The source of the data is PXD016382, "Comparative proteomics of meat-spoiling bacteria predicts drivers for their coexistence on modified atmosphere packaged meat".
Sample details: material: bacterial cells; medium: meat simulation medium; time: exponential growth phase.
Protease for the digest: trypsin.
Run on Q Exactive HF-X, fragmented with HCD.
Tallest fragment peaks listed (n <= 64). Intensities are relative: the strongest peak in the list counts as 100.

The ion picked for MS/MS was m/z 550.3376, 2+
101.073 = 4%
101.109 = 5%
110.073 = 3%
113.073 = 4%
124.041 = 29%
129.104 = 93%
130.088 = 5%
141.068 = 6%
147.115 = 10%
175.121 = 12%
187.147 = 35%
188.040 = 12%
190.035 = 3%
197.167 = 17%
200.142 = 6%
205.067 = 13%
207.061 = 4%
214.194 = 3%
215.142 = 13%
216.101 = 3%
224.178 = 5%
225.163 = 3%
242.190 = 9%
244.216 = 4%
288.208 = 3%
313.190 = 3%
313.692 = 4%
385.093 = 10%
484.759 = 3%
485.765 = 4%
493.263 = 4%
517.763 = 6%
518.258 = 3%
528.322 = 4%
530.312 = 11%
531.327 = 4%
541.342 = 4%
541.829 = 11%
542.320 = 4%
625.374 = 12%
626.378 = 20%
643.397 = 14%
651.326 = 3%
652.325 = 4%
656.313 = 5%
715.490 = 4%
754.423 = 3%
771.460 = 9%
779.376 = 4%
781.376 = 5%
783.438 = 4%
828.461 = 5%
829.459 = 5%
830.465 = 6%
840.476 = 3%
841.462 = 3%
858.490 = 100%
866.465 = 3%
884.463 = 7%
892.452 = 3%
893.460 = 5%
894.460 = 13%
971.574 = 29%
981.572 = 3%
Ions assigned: 175.121 y1, 288.208 y2, 530.312 y4, 643.397 y5, 771.460 y6, 858.490 y7, 971.574 y8, 242.190 b2, 313.692 y5-NH3++, 754.423 y6-NH3, 840.476 y7-H2O, 841.462 y7-NH3, 224.178 b2-H2O, 225.163 b2-NH3, 101.109 a1, 214.194 a2, 541.829 prec-NH3++, 101.073 Q immonium
Hits: {"KISQLNQLR": 0.50, "KLSQLNQLR": 0.50}
Leucine and isoleucine cannot be told apart here.